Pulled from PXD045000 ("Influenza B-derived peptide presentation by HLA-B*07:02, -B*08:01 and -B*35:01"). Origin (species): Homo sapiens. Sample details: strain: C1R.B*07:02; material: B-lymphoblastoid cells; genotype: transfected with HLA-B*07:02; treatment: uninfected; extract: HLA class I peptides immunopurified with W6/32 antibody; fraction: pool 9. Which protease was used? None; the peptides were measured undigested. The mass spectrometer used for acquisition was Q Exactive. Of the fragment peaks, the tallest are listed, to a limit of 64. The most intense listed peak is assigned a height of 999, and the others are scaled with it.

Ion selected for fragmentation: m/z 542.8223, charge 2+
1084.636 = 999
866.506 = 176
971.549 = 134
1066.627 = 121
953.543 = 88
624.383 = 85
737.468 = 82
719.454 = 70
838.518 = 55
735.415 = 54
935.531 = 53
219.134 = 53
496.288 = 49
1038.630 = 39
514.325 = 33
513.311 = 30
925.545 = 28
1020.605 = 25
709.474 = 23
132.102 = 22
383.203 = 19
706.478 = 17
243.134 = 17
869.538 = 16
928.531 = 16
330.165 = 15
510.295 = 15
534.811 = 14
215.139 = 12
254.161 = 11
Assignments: y1 (132.102); y2 (219.134); y8 (928.531); b2 (254.161); b3 (383.203); b4 (496.288); b5 (624.383); b6 (737.468); b7 (866.506); b8 (953.543); y3-H2O (330.165); b6-H2O (719.454); b8-H2O (935.531); a6 (709.474); a7 (838.518); a8 (925.545); precursor (1084.636)
Candidate: RPEIKLESL
Reliability: 99%
Modified residues: none; Formula: C48H85N13O15; Explained intensity: 78%; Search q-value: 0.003; Source protein: TBC1 domain family member 19 (TBC1D19, Q8N5T2); Observed mass: 1083.630 Da; Residues the ladder does not order: none